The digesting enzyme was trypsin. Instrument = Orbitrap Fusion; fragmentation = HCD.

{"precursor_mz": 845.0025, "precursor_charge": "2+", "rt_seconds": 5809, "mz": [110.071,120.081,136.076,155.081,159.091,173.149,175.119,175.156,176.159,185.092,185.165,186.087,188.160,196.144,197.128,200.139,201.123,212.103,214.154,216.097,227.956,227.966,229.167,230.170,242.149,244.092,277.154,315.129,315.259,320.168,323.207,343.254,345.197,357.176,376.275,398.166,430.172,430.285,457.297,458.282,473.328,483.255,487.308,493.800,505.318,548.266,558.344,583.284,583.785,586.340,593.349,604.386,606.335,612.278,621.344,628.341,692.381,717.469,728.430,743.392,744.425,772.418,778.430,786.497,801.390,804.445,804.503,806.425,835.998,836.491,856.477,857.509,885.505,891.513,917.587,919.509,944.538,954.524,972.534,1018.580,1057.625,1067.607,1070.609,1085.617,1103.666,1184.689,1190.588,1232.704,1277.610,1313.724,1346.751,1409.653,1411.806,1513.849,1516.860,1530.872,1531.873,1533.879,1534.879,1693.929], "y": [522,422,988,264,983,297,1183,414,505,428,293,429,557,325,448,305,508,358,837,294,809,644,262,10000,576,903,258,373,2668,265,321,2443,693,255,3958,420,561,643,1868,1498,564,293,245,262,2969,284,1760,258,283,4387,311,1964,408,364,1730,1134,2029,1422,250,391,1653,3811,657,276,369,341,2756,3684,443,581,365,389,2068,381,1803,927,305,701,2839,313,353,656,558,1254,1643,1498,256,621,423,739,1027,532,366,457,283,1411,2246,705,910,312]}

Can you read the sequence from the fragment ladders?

The precursor ion at m/z 845.0025 carries charge 2+, so its neutral mass is 1687.990 Da.

y fragments, read from the C-terminus, starting with one water and one proton (19.018):
y1 376.275: +357.257 = K(+229.16)
y2 505.318: +129.043 = E
y3 604.386: +99.068 = V
y4 717.469: +113.083 = L/I
y5 804.503: +87.034 = S
y6 917.587: +113.084 = L/I
y7 1103.666: +186.079 = W
y8 1232.704: +129.038 = E
y9 1346.751: +114.047 = N
From: last y ion; to: whole peptide (MH+); difference: 342.25 = L/I with the terminal +229.16

The b ladder begins at 1.007 (a proton) and is read from the N-terminus:
b1 343.254: +342.247 = L/I with the terminal +229.16
b2 457.297: +114.043 = N
b3 586.340: +129.043 = E
b4 772.418: +186.078 = W
b5 885.505: +113.087 = L/I
b6 972.534: +87.029 = S
b7 1085.617: +113.083 = L/I
b8 1184.689: +99.072 = V
b9 1313.724: +129.035 = E
Last b ion to whole peptide (MH+, less water): 357.26 = K(+229.16)

Peptide: (+229.16)-INEWLSLVEK(+229.16) | calculated mass: 1687.991 Da. Caveat: nothing in these steps tells L from I.

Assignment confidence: secure
Ions assigned:
230.17	intact tag
586.34	b_3
376.28	y_1
772.42	b_4
505.32	y_2
972.53	b_6
804.50	y_5
315.26	a_1
343.25	b_1
885.51	b_5
604.39	y_3
457.30	b_2
917.59	y_6
558.34	a_3
744.43	a_4
1103.67	y_7
1184.69	b_8
717.47	y_4
1085.62	b_7
1346.75	y_9
159.09	immonium W
244.09	internal NE
1313.72	b_9
954.52	b_6-H2O
1067.61	b_7-H2O
1232.70	y_8
836.49	parent-NH3++
430.17	internal NEW
201.12	internal LS
836.00	parent-H2O++
857.51	a_5
1057.63	a_7
944.54	a_6
216.10	internal NE-CO
786.50	y_5-H2O
487.31	y_2-H2O